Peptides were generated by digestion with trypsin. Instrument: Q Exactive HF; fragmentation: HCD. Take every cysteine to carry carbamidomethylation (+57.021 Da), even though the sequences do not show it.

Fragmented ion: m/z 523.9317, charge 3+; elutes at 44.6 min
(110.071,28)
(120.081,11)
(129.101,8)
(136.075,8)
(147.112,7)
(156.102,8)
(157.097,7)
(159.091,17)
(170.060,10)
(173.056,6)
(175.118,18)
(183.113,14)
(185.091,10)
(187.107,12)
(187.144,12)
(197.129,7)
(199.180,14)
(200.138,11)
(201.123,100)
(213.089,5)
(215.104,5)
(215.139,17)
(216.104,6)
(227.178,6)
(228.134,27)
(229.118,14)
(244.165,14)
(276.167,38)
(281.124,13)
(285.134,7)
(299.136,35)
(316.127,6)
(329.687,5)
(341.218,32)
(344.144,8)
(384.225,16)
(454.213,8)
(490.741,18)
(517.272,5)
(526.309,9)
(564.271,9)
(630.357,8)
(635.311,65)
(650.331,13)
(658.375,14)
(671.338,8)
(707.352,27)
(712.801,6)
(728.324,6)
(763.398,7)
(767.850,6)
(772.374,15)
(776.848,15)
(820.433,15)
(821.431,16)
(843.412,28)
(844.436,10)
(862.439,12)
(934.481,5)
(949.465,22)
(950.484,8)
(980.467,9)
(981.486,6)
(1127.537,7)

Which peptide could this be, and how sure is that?
DITLFHAMDTLHR [99%]

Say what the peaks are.
201.123 = a2; 110.071 = imm H; 843.412 = y7; 175.118 = y1; 490.741 = y8²⁺; 772.374 = y6; 229.118 = b2; 120.081 = imm F; 526.309 = y4; 564.271 = y9²⁺; 980.467 = y8; 671.338 = y11²⁺; 1127.537 = y9
Likely interfering peptide: LNIGPVCFK [z=2] - 147.112 = y1; 228.134 = b2; 341.218 = b3; 454.213 = y3; 650.331 = y5; 707.352 = y6; 820.433 = y7; 934.481 = y8